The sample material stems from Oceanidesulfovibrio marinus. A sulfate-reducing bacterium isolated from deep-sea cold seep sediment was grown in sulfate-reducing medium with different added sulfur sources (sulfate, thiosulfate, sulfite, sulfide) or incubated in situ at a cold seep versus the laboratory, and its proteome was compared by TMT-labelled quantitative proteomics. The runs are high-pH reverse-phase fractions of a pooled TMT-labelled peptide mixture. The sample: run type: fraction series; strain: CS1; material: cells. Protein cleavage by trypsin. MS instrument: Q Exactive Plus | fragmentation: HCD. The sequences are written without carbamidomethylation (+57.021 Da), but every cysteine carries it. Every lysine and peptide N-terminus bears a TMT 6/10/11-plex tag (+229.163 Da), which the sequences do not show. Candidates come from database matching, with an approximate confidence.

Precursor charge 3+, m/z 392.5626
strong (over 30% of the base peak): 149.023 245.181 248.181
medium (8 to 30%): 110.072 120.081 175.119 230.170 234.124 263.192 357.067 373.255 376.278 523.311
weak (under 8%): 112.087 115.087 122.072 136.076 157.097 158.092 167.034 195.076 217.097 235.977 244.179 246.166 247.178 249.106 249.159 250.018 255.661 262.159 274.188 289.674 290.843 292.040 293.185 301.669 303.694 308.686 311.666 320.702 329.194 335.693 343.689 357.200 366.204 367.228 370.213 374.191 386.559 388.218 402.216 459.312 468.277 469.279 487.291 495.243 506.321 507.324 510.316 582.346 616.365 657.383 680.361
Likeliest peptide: TTSFHVVR
Probability correct: 0.98
PTMs: only the fixed ones; Monoisotopic mass: 1174.6661 Da; Mass error: -0.1 ppm; Explained intensity: 24%; Backbone bonds with an ion: 5 of 7; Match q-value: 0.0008; Stretches of unproven order: T1-S3
Matched peaks:
230.170: whole tag
110.072: immonium H
120.081: immonium F
175.119: y1
373.255: y3
274.188: y2
255.661: y4++
510.316: y4
402.216: b5++
158.092: y1-NH3
329.194: y5++
386.559: precursor-H2O+++
112.087: immonium R-NH3
657.383: y5